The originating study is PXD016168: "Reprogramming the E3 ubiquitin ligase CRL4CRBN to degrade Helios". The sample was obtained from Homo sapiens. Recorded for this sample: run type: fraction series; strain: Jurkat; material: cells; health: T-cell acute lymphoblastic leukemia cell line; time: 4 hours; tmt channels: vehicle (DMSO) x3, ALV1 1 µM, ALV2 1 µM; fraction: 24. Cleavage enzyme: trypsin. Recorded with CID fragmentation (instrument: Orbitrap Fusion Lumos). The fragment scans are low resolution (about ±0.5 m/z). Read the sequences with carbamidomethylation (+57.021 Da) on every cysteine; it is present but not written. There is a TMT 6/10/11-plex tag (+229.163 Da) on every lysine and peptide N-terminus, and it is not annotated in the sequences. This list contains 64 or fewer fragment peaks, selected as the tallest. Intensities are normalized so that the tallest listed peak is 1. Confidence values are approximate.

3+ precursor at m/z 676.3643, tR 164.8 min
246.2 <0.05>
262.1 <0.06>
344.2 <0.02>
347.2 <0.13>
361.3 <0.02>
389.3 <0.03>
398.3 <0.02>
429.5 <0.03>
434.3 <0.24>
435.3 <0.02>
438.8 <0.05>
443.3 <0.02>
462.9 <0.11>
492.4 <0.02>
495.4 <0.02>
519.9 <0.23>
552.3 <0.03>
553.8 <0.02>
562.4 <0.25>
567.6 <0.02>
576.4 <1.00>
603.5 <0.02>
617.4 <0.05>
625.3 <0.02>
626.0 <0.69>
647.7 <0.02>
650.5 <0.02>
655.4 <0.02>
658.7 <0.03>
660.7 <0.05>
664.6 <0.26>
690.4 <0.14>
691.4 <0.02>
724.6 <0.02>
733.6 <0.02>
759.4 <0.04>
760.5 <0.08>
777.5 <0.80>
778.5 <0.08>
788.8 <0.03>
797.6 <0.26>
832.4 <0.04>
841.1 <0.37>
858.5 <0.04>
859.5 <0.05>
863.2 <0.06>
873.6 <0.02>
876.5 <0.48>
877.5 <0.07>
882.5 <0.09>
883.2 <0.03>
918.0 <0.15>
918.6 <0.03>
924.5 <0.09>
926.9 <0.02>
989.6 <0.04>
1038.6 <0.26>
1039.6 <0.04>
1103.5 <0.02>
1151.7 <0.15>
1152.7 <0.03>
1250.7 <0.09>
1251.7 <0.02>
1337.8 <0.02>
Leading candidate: YVGEVFNIVSQQSTAR
Probability: 99%
Modifications: only the fixed ones
Molecular formula: C87[13C]4H144N23[15N]O28
Monoisotopic mass: 2026.0686 Da
Error: +1.2 ppm
Bond coverage: 9 of 15
Organism: Homo sapiens
Observed mass: 2026.071 Da
Order not fixed by the main ion series: Y1-V2, G3-F6, V9-S10, A15-R16
Ion assignments: 246.2 -> y2 | 347.2 -> y3 | 434.3 -> y4 | 562.4 -> y5 | 690.4 -> y6 | 876.5 -> y8 | 438.8 -> y8(2+) | 989.6 -> y9 | 552.3 -> y10(2+) | 492.4 -> b2 | 924.5 -> b6 | 462.9 -> b6(2+) | 1038.6 -> b7 | 519.9 -> b7(2+) | 1151.7 -> b8 | 576.4 -> b8(2+) | 1337.8 -> b10 | 733.6 -> b11(2+) | 797.6 -> b12(2+) | 841.1 -> b13(2+) | 858.5 -> y8-H2O | 859.5 -> y8-NH3 | 882.5 -> b14-H2O(2+) | 918.0 -> b15-H2O(2+) | 626.0 -> y11(2+) or b9(2+) | 777.5 -> b5 or y7 | 1250.7 -> y11 or b9 | 435.3 -> y4+i | 691.4 -> y6+i | 877.5 -> y8+i | 1039.6 -> b7+i | 1152.7 -> b8+i